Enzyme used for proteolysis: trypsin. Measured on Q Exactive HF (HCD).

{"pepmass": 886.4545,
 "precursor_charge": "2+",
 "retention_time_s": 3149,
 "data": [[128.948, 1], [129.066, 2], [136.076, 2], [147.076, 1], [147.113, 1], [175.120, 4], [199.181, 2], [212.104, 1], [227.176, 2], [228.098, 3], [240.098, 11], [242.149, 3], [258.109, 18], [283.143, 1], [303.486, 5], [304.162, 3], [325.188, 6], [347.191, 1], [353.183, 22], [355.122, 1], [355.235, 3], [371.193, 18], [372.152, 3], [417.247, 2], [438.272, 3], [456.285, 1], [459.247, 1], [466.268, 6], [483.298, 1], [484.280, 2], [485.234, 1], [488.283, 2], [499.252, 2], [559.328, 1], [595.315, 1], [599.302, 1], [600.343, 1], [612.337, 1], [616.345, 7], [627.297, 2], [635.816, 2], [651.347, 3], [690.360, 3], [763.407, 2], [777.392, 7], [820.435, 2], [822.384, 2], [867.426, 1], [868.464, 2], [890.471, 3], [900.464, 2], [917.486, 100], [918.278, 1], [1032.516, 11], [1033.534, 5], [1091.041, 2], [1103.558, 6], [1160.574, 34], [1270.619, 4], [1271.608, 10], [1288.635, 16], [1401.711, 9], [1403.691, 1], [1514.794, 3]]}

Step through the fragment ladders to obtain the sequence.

A neutral mass of 1770.894 Da follows from the precursor at m/z 886.4545 with charge 2+.

Take water plus a proton (19.018) as the start and read the y series from the C-terminus:
y1 175.120: +156.102 = R
y2 304.162: +129.042 = E
y3 417.247: +113.085 = L/I
y4 488.283: +71.036 = A
y5 559.328: +71.045 = A
y6 616.345: +57.017 = G
y7 763.407: +147.062 = F
y8 820.435: +57.028 = G
y9 917.486: +97.051 = P
y10 1032.516: +115.030 = D
y11 1103.558: +71.042 = A
y12 1160.574: +57.016 = G
y13 1288.635: +128.061 = Q
y14 1401.711: +113.076 = L/I
y15 1514.794: +113.083 = L/I
MH+ exceeds the last y ion by 257.11, corresponding to possibly A + W, or E + Q (order not shown)

Reading the b ions from the N-terminus, with a proton (1.007) as the start:
b2 258.109: +257.102 = possibly A + W, or E + Q (order not shown)
b3 371.193: +113.084 = L/I
b4 484.280: +113.087 = L/I
b5 612.337: +128.057 = Q

Combined: <gap 257.102>LLQGADPGFGAALER. These steps give only the mass of each gap. I and L are not distinguished.

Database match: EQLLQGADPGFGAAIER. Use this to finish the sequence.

EQ accounts for the 257.102 gap (calc. 257.101).
Calculated mass 1770.890 Da; observed 1770.894 Da.

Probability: 0.99
Fragment ions: y9+ 917.486; y12+ 1160.574; b3-H2O+ 353.183; b3+ 371.193; b2+ 258.109; y13+ 1288.635; y10+ 1032.516; b2-H2O+ 240.098; y13-NH3+ 1271.608; y14+ 1401.711; y6+ 616.345; y11+ 1103.558; b4-H2O+ 466.268; y1+ 175.120; y13-H2O+ 1270.619; QL internal 242.149; QGAD internal 372.152; y15+ 1514.794; b6-H2O+ 651.347; QLL internal 355.235; y2+ 304.162; b4+ 484.280; LL-CO internal 199.181; y4+ 488.283; LL internal 227.176; y9-NH3+ 900.464; y8+ 820.435; y7+ 763.407; GA internal 129.066; y3+ 417.247; y13-H2O++ 635.816; a4+ 456.285; y9++ 459.247; b5-NH3+ 595.315; b5+ 612.337; y5+ 559.328